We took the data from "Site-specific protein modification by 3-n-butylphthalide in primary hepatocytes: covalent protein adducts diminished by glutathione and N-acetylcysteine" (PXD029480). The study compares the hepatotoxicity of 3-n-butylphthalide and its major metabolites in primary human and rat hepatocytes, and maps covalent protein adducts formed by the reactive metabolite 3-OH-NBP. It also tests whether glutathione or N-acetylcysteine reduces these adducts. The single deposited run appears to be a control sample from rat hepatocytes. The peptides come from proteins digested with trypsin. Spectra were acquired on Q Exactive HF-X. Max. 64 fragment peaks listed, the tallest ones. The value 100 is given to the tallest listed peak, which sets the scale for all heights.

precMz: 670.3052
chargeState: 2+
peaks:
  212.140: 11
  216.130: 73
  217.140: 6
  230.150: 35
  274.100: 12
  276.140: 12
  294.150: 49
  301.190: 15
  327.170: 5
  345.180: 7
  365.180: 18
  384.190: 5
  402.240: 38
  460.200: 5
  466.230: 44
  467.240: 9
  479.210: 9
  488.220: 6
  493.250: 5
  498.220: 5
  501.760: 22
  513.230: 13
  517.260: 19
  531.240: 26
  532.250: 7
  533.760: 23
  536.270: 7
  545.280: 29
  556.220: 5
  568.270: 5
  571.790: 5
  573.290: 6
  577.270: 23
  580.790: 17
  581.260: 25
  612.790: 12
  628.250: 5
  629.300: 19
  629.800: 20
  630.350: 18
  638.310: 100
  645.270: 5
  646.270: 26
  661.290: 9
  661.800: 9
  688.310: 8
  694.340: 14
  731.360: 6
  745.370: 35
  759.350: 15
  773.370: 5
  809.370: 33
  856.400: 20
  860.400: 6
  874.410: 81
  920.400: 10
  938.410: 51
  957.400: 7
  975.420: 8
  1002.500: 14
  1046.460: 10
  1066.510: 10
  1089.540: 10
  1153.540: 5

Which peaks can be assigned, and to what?
294.150 y_2 +M[+15.9949]K | 365.180 y_3 +A | 466.230 y_4 +T | 581.260 y_5 +D | 694.340 y_6 +I | 809.370 y_7 +D | 938.410 y_8 +E | 1066.510 y_9 +K | 533.760 y_9++ | 1153.540 y_10 +S | 577.270 y_10++ | 612.790 y_11++ +A | 274.100 b_3 +DAS | 531.240 b_5 +KE | 646.270 b_6 +D | 759.350 b_7 +I | 975.420 b_9 +DT | 488.220 b_9++ | 1046.460 b_10 +A | 230.150 y_2-CH4SO | 517.260 y_5-CH4SO | 745.370 y_7-CH4SO | 874.410 y_8-CH4SO | 920.400 y_8-H2O | 501.760 y_9-CH4SO++ | 1089.540 y_10-CH4SO | 568.270 y_10-H2O++ | 580.790 y_11-CH4SO++ | 384.190 b_4-H2O | 513.230 b_5-H2O | 628.250 b_6-H2O | 957.400 b_9-H2O | 479.210 b_9-H2O++ | 731.360 a_7 | 661.290 precursor-H2O++ | 661.800 precursor-NH3++ | 460.200 int SKED

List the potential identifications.
* DASKEDIDTAM[+15.9949]K | 99%

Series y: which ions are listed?
y2, y3, y4, y5, y6, y7, y8, y9, y10 and y11.

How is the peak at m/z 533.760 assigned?
m/z 533.760 represents y_9++, namely the last 9 residues (KEDIDTAMK), charge 2+.

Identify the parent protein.
Hydroxyacyl-coenzyme A dehydrogenase, mitochondrial (Hadh, Q9WVK7), residues 238 to 249; it is shared, with other genes numbering 1.